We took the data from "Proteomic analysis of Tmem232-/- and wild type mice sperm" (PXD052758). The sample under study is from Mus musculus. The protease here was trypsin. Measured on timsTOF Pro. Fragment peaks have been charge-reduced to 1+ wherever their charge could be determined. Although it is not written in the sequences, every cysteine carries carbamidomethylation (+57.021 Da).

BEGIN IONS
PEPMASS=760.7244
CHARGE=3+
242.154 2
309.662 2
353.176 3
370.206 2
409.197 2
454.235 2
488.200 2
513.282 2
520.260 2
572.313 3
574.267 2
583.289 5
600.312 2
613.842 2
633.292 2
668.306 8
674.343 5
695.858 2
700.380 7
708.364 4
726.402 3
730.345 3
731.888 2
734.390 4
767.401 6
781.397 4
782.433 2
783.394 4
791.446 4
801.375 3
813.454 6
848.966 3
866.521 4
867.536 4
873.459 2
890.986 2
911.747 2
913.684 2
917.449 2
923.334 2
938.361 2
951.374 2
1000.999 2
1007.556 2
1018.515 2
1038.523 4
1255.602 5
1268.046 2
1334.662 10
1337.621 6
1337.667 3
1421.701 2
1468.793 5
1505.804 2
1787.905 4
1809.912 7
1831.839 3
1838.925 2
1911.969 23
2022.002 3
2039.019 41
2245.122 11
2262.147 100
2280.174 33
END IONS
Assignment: QIQTFEAKPDDLLICTYPK (0.99)
Mods: only the fixed ones; Share of listed intensity explained: 27%; Cleavages seen: 9 of 18; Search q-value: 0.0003; Protein match: Sulfotransferase 1C2 (Sult1c2, Q9D939); Protein positions: 31-49; Taxon: Mus musculus; Measured neutral mass: 2279.151 Da; Stretches of unproven order: Q1-I2, F5-E6, P9-D11, C15-K19
Fragment annotation: 242.154 (b2), 353.176 (b3-NH3), 370.206 (b3), 454.235 (b4-NH3), 513.282 (b9-H2O 2+), 600.312 (b5-H2O), 668.306 (y5), 730.345 (b6-NH3), 731.888 (y12 2+), 767.401 (y13 2+), 781.397 (y6), 801.375 (b7-NH3), 1007.556 (y8), 1255.602 (b11-H2O), 1334.662 (y11), 1809.912 (y15), 2022.002 (y17-NH3), 2039.019 (y17)